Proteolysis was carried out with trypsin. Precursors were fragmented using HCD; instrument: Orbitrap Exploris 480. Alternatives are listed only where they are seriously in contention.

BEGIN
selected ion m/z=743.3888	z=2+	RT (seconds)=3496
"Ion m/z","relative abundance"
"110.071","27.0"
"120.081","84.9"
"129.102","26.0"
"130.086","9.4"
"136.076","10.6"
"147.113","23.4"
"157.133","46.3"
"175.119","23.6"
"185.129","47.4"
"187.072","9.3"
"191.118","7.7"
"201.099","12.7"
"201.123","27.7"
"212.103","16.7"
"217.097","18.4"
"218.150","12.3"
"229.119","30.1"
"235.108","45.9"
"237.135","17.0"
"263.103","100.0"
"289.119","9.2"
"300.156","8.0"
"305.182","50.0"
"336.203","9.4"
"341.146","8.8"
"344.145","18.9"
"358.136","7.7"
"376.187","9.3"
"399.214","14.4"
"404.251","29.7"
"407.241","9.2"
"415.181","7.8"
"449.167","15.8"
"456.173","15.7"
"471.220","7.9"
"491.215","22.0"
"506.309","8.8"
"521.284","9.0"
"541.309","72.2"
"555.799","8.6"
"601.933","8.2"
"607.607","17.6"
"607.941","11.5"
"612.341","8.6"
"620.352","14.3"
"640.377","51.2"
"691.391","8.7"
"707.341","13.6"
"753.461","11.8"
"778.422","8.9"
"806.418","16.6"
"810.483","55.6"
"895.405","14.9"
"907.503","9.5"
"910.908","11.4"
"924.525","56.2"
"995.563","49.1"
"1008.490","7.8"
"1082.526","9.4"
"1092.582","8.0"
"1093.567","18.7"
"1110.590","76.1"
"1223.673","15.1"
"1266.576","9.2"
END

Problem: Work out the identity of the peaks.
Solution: 147.113 y1; 218.150 y2; 305.182 y3; 404.251 y4; 541.309 y5; 640.377 y6; 753.461 y7; 810.483 y8; 924.525 y9; 995.563 y10; 1110.590 y11; 555.799 y11++; 1223.673 y12; 612.341 y12++; 263.103 b2; 376.187 b3; 491.215 b4; 1082.526 b10; 129.102 y1-H2O; 130.086 y1-NH3; 201.123 y2-NH3; 907.503 y9-NH3; 1092.582 y11-H2O; 1093.567 y11-NH3; 235.108 a2; 187.072 internal-DA; 229.119 internal-DI; 237.135 internal-VH; 300.156 internal-IDA; 336.203 internal-VHV; 344.145 internal-DID; 358.136 internal-DANG; 407.241 internal-GIVH; 415.181 internal-DIDA; 110.071 immonium H; 120.081 immonium F

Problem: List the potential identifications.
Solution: {"FDIDANGIVHVSAK": "99%"}

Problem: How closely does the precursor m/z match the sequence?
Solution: Calculation gives m/z 743.3884, hence an error of +0.5 ppm.

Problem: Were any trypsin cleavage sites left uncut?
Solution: Count: 0.

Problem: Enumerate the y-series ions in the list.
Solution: y1, y2, y3, y4, y5, y6, y7, y8, y9, y10, y11 and y12.